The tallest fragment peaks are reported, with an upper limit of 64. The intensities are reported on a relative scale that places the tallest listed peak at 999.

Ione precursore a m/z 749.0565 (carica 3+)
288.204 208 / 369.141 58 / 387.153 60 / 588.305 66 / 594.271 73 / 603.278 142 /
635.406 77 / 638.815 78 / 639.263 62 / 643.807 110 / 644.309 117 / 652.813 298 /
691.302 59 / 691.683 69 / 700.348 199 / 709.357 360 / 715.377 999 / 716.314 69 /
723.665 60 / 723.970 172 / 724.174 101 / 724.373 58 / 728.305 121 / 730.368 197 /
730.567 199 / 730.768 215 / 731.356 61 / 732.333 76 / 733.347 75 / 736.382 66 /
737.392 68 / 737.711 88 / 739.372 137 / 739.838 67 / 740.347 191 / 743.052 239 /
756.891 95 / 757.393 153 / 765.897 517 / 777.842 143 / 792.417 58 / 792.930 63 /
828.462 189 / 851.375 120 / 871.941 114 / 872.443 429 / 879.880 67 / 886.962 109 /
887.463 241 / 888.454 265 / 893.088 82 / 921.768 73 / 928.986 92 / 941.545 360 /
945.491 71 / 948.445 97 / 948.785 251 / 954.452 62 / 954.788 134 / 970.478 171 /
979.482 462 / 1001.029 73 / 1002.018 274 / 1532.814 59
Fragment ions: none made
Plausible peptides: no confident match
Observed mass: 2244.148 Da

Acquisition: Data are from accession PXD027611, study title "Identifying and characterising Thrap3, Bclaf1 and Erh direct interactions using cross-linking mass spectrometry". Species sampled: Mus musculus. Recorded for this sample: strain: mouse embryonic stem cells; material: nuclear extract; treatment: DSSO cross-linking; extract: anti-ARID1A immunoprecipitation, high-pH reversed-phase fractionated. Cleaved with trypsin. Fragment spectra were generated by CID and measured on Orbitrap Fusion Lumos.